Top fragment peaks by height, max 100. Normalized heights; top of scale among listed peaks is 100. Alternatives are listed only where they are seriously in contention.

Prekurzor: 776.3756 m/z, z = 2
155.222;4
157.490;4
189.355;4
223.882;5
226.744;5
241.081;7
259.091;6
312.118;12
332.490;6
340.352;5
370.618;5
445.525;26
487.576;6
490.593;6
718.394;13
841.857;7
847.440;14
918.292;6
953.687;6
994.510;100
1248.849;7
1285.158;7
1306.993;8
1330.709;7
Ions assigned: 718.394 y6, 847.440 y7 +E, 994.510 y8 +F, 312.118 b3-H2O, 241.081 internal EE-H2O, 259.091 internal EE
Likeliest peptide: EAEEVFETLLDEK
Confidence in the match: 90%
Modifications: none
Formula: C68H106N14O27
Calculated monoisotopic mass: 1550.7352 Da
Mass error: +0.9 ppm
Matched intensity: 55%
Bond coverage: 3 of 12
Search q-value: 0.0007
Observed mass: 1550.737 Da
Order taken from the database: E1-V5, T8-K13

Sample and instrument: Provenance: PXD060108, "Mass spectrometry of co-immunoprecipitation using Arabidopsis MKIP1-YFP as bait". The analysed material came from Arabidopsis thaliana. Conditions of this sample: strain: Col-0; extract: anti-YFP co-immunoprecipitate. The proteins were cleaved with trypsin. What were the spectra measured on? Q Exactive. Note that fragments of known charge are reported as if singly charged.